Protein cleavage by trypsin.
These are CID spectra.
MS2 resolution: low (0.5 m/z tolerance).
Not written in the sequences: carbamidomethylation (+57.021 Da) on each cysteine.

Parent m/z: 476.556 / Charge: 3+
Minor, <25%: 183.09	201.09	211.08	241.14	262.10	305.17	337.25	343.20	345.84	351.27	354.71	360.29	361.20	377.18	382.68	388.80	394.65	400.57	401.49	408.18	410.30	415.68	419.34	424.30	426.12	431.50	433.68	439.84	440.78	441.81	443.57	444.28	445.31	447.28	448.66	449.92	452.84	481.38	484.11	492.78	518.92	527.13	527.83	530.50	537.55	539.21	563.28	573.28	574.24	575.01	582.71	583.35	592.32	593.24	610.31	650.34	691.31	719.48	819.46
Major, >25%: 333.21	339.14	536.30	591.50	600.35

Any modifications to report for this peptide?
None.

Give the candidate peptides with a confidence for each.
EVQSHQQEEASR (prob. 0.99)

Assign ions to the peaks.
211.08: b2-H2O, 262.10: y2, 333.21: y3, 339.14: b3-H2O, 410.30: b7-H2O²⁺, 424.30: y7²⁺, 444.28: b4, 492.78: y8²⁺, 536.30: y9²⁺, 591.50: y5, 592.32: y5 M+1, 600.35: y10²⁺, 719.48: y6, 819.46: b7-H2O

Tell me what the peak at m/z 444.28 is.
The ion b4 accounts for m/z 444.28: the first 4 residues (EVQS), charge 1+.